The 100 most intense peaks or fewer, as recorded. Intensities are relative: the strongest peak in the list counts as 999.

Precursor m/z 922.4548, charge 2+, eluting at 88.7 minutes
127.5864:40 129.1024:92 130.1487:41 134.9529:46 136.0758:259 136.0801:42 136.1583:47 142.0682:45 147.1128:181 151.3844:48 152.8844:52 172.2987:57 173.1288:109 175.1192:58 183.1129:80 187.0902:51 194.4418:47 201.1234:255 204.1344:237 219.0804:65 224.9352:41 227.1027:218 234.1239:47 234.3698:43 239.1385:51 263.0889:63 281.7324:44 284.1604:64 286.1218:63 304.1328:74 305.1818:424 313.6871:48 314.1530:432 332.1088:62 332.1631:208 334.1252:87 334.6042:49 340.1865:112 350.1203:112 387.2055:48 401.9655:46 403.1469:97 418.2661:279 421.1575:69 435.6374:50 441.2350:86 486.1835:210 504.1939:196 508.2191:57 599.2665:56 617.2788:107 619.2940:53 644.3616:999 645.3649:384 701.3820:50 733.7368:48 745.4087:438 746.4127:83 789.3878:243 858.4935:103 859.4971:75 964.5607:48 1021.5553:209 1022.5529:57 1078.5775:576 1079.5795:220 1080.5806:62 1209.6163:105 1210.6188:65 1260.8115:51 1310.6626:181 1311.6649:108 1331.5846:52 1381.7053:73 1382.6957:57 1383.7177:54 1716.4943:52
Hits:
* ISMMATMGYITPEITGK (confidence 99%)
Modified residues: none
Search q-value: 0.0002
Precursor neutral mass: 1842.895 Da
Order not shown by the fragments: I1-S2, P12-E13
Peaks accounted for: 644.3616 is y6, 1078.5775 is y10, 745.4087 is y7, 314.1530 is b3-H2O, 305.1818 is y3, 645.3649 is y6 iso1, 418.2661 is y4, 136.0758 is imm Y, 201.1234 is b2, 204.1344 is y2, 1079.5795 is y10 iso1, 227.1027 is int PE, 1021.5553 is y9, 332.1631 is b3, 147.1128 is y1, 1310.6626 is y12, 340.1865 is int PEI, 350.1203 is int SMM, 173.1288 is a2, 1311.6649 is y12 iso1, 617.2788 is b6-H2O, 1209.6163 is y11, 858.4935 is y8, 129.1024 is y1-H2O, 334.1252 is int MMA, 441.2350 is int ITPE, 746.4127 is y7 iso1, 183.1129 is b2-H2O, 859.4971 is y8 iso1, 304.1328 is int MAT, 1381.7053 is y13, 421.1575 is int SMMA, 1210.6188 is y11 iso1, 219.0804 is int SM, 263.0889 is int MM, 286.1218 is int MAT-H2O, 332.1088 is int SMM-H2O, 1080.5806 is y10 iso2, 1022.5529 is y9 iso1

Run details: Protease: trypsin. The peptides were measured on Q Exactive.